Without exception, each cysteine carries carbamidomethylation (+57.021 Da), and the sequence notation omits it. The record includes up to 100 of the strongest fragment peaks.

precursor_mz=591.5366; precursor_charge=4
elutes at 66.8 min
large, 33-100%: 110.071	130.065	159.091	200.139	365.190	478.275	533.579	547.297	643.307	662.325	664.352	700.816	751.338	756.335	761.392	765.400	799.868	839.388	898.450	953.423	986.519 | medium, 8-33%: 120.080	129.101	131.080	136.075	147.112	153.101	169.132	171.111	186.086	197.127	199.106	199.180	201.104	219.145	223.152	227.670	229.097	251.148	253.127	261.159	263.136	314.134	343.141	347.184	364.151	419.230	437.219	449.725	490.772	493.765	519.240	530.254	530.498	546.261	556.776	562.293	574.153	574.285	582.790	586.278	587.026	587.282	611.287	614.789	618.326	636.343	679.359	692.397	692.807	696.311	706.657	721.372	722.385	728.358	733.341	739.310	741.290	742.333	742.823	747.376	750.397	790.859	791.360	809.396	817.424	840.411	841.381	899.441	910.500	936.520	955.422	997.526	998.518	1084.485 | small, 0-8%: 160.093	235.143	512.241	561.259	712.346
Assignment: NIHLWTPTDGGSWHVDQRPF
Est. probability: 99%
Chemical formula: C108H151N31O30; Calculated mass: 2362.1243 Da; Mass error: -3.0 ppm; Share of listed intensity explained: 53%; Precursor neutral mass: 2362.117 Da; Peptide ends: one end was not made by the enzyme
What each peak is:
- y2, 263.136
- y3, 419.230
- y4, 547.297
- y5, 662.325
- y6, 761.392
- y7, 898.450
- y7++, 449.725
- y9++, 586.278
- y10++, 614.789
- y11++, 643.307
- y12++, 700.816
- y13++, 751.338
- y14++, 799.868
- y14+++, 533.579
- b3, 365.190
- b4, 478.275
- b5, 664.352
- b6, 765.400
- b13++, 733.341
- y13-H2O++, 742.333
- y13-NH3++, 742.823
- y14-H2O++, 790.859
- y14-NH3++, 791.360
- y15-H2O++, 841.381
- b3-H2O, 347.184
- b6-H2O, 747.376
- a2, 200.139
- p-H2O++++, 587.026
- p-NH3++++, 587.282
- int(TP-CO), 171.111
- int(TP), 199.106
- int(IH-CO), 223.152
- int(IH), 251.148
- int(PTD), 314.134
- immonium H, 110.071
- immonium F, 120.080
- immonium W, 159.091
- immonium W isotope, 160.093

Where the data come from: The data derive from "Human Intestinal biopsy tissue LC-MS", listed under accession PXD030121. Sample: Homo sapiens. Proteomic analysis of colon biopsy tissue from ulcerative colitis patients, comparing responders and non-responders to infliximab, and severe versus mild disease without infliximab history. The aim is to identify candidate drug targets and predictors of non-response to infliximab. The sample: material: colon biopsy tissue; clinical group: severe ulcerative colitis; treatment: none (no infliximab history). Proteolytic enzyme: trypsin. Run on Orbitrap Exploris 480, fragmented with HCD.